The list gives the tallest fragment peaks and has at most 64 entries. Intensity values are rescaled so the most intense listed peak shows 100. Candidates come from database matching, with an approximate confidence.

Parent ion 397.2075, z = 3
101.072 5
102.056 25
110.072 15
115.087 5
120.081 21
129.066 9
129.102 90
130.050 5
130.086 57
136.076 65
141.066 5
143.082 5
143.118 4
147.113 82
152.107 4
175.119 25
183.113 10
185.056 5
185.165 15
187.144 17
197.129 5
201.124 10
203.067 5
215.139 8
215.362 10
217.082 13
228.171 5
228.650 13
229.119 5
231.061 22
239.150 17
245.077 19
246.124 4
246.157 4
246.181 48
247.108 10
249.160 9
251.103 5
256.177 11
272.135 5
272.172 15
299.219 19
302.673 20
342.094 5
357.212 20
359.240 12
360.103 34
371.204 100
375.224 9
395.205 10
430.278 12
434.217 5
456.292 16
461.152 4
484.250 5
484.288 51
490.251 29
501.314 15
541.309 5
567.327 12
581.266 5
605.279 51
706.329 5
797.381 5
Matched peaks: y1 (147.11) | y2 (246.18) | y3 (375.22) | y4 (490.25) | y5 (605.28) | y6 (706.33) | b2 (256.18) | b3 (371.20) | b4 (484.29) | y1-H2O (129.10) | y1-NH3 (130.09) | y2-H2O (228.17) | y3-H2O (357.21) | b2-NH3 (239.15) | b2-NH3++ (120.08) | b5-H2O (567.33) | b7-H2O (797.38) | a4 (456.29) | internal LT-CO (187.14) | internal LT-H2O (197.13) | internal DL-CO (201.12) | internal DD-CO (203.07) | internal LT (215.14) | internal TD (217.08) | internal DL (229.12) | internal DD (231.06) | internal DE (245.08) | internal RD (272.14) | internal DDE-H2O (342.09) | internal DDE (360.10) | internal TDDE (461.15) | imm. E (102.06)
Sequences that fit:
#1 VRDLTDDEVK (firm)
Modified residues: none | Chemical formula: C49H84N14O20 | Calculated monoisotopic mass: 1188.5986 Da | Error: +1.7 ppm | Bonds covered: 8 of 9 | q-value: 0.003 | Neutral mass: 1188.601 Da | Residues whose order the peaks leave open: V1-R2

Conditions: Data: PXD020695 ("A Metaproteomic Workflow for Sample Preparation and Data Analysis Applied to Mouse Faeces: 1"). Sample conditions: organism: mouse gut metagenome; material: faeces. Digestion protease: trypsin. Instrument: Q Exactive HF, HCD.